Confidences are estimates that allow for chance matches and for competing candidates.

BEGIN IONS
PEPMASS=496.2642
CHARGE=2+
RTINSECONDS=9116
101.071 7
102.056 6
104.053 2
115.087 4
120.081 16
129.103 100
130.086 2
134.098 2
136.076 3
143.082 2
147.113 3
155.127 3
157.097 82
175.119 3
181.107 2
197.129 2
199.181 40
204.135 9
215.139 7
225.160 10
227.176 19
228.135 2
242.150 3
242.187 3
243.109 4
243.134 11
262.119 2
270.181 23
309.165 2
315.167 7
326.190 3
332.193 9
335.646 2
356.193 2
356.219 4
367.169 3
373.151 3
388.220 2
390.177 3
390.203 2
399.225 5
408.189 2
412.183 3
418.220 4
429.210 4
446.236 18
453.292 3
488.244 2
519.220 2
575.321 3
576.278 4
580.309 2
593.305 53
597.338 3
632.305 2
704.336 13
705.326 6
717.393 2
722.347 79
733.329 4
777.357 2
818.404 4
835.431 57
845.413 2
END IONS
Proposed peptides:
#1 [+43.0058]-LLEFNQGK 99%
Monoisotopic mass: 990.5134 Da | Explained intensity: 79% | Bond coverage: 7 of 7 | From protein: Glycine--tRNA ligase (GARS1, P41250) | Position in protein: 311-318 | Taxon: Homo sapiens
Peak annotations: y1 (147.113) | y2 (204.135) | y3 (332.193) | y4 (446.236) | y5 (593.305) | y6 (722.347) | y7 (835.431) | y7 2+ (418.220) | b1 (157.097) | b2 (270.181) | b3 (399.225) | b7 (845.413) | y1-NH3 (130.086) | y3-NH3 (315.167) | y4-NH3 (429.210) | y5-NH3 (576.278) | y6-H2O (704.336) | y6-NH3 (705.326) | y7-NH3 (818.404) | a1 (129.103) | a2 (242.187) | internal LE-CO (215.139) | internal NQ (243.109) | internal LE (243.134) | internal FN (262.119) | internal FNQ (390.177) | internal LEF (390.203) | internal EFNQ (519.220) | immonium Q (101.071) | immonium E (102.056) | immonium F (120.081)

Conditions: This one is from Homo sapiens. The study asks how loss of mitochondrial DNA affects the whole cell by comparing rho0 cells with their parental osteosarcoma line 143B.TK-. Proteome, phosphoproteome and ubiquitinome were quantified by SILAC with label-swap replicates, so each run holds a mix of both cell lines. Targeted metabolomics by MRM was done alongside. Sample conditions: material: cells; strain: 143B.TK- and its rho0 derivative (mixed); method: SILAC labelling, Q Exactive; silac mix: rho0 cells versus parental 143B.TK- cells. Enzymatic digestion was performed using trypsin. Fragmentation type: HCD.